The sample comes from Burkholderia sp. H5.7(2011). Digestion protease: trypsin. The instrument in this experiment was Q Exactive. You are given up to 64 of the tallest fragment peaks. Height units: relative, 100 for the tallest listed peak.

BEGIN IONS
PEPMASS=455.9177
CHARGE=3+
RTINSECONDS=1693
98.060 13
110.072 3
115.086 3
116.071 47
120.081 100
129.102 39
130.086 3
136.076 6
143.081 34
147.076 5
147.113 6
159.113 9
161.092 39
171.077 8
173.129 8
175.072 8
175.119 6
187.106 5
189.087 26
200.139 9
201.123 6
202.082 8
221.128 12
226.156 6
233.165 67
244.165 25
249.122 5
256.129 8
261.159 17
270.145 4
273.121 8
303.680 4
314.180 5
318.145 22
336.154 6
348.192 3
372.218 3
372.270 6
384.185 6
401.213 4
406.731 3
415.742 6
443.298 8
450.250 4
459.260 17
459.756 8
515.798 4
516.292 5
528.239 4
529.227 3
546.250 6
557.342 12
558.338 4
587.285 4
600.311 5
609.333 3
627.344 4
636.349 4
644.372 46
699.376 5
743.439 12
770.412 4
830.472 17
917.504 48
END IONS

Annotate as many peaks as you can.
mz,ion
120.081,immonium F
129.102,y(1)-H2O
130.086,y(1)-NH3
147.076,int SS-CO
147.113,y(1)
159.113,int SV-CO
161.092,a(2)
171.077,b(2)-H2O
173.129,int IS-CO
175.072,int SS
187.106,int SV
189.087,b(2)
200.139,int AK
201.123,int IS
202.082,int SN
221.128,int TF-CO
226.156,y(2)-H2O
233.165,int FI-CO
244.165,y(2)
249.122,int TF
261.159,int FI
273.121,int SNA
314.180,y(6)-NH3++
318.145,b(3)-H2O
336.154,b(3)
348.192,int FIS
401.213,int SNAK
406.731,y(8)-H2O++
415.742,y(8)++
443.298,y(4)
459.260,y(9)++
515.798,y(10)++
557.342,y(5)
627.344,y(6)-NH3
644.372,y(6)
743.439,y(7)
830.472,y(8)
917.504,y(9)

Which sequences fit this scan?
STFISSVSNAKPK
Confidence in the match: high
Alternatives: none

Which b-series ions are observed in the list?
b2 and b3.